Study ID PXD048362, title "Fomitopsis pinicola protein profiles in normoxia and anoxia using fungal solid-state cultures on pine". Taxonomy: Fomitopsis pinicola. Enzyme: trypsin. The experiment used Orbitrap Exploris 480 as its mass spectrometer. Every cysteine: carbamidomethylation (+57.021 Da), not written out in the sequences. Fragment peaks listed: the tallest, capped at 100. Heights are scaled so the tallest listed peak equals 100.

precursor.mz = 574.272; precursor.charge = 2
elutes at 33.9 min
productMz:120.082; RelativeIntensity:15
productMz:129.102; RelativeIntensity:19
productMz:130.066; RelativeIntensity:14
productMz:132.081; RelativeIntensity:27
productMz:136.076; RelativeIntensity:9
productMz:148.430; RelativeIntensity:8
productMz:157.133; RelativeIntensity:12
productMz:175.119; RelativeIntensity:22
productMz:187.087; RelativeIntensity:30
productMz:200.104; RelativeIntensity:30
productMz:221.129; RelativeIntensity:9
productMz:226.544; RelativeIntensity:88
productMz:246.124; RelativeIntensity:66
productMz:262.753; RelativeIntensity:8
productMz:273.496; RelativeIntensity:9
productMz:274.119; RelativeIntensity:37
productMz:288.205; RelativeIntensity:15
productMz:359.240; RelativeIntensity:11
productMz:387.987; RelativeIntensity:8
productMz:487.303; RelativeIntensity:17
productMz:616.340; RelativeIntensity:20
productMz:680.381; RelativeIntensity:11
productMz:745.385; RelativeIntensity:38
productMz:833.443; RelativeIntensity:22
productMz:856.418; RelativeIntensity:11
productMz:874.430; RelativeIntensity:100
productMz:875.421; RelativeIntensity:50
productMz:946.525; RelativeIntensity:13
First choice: SWEEEQAIR (very strong)
Modified residues: none; Backbone bonds with an ion: 7 of 8; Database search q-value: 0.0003; Protein match: Uncharacterized protein (FOMPIDRAFT_97285, S8ECV4); Residues: 1265-1273; Order taken from the database: S1-W2
Peak labels: y1 at 175.119 | y2 at 288.205 | y3 at 359.240 | y4 at 487.303 | y5 at 616.340 | y6 at 745.385 | y7 at 874.430 | b2 at 274.119 | y7-H2O at 856.418 | a2 at 246.124 | int QA at 200.104